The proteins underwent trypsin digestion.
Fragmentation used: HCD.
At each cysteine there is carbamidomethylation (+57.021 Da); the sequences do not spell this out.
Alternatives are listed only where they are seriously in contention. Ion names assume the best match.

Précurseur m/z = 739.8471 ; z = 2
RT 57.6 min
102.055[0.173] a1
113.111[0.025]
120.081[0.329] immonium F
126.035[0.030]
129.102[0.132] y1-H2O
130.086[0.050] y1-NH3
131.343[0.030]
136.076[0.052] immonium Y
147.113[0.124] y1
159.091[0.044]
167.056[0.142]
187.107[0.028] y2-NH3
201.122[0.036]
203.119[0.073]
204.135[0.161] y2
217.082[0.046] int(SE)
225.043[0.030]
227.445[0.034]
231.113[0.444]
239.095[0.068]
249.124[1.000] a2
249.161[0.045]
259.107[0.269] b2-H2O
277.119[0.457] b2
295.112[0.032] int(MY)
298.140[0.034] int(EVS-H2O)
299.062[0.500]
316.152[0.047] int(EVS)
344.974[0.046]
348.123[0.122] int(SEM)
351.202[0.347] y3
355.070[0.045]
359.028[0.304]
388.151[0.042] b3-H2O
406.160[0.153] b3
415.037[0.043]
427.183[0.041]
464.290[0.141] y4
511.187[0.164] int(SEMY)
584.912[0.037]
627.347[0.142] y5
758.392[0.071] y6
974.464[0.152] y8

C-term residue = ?
K, that is, lysine.

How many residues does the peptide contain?
A total of 12 residues.

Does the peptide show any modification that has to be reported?
Yes. Modification(s): acetylation on the N-terminus.

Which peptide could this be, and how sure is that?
{"(+42.01)-SFEVSEMYIFGK": "almost certain, 99%"}

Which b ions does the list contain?
b2 and b3.

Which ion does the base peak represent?
m/z 249.124 corresponds to a2, i.e. the first 2 residues (SF), charge 1+, minus CO.

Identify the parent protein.
Dynein axonemal heavy chain 8 (DNAH8, Q96JB1), residues 350 to 361.